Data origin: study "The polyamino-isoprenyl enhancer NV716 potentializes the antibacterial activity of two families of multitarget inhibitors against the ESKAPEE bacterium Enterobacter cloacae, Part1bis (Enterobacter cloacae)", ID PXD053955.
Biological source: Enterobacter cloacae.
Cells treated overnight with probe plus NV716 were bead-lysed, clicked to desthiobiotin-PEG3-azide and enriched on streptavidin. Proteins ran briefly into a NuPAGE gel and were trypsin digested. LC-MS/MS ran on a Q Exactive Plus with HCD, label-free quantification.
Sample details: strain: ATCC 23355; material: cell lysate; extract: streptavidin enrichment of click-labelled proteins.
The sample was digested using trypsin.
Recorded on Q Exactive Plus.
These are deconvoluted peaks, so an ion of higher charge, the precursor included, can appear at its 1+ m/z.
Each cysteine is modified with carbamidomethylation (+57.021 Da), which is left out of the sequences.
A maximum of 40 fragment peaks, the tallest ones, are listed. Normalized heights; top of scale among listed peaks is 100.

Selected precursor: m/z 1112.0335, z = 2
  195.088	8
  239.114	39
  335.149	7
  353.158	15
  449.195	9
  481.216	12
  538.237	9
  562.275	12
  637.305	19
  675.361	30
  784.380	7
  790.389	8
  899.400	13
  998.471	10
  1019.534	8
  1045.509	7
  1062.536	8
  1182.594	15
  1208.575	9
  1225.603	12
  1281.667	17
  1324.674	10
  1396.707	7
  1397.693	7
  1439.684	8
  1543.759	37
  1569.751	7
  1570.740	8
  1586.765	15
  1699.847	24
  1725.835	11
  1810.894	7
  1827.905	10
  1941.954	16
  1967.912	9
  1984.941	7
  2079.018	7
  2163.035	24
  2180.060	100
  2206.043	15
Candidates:
1. THNQGVFDVYTK[Carbamyl]DILNCR: fairly confident, 85%
PTMs: carbamylation on K12
Molecular formula: C95H147N29O31S
Share of listed intensity explained: 49%
Backbone bonds with an ion: 14 of 17
Observed mass: 2222.052 Da
Order taken from the database: T1-H2, T11-K12, C17-R18
Assignments: {"239.114": "b2", "335.149": "y2", "353.158": "b3", "449.195": "y3", "481.216": "b4", "538.237": "b5", "562.275": "y4", "637.305": "b6", "675.361": "y5", "784.380": "b7", "790.389": "y6", "899.400": "b8", "998.471": "b9", "1045.509": "y8-NH3", "1062.536": "y8", "1208.575": "y9-NH3", "1225.603": "y9", "1324.674": "y10", "1439.684": "y11", "1569.751": "y12-NH3", "1586.765": "y12", "1725.835": "y14-NH3", "1967.912": "y16-NH3", "1984.941": "y16"}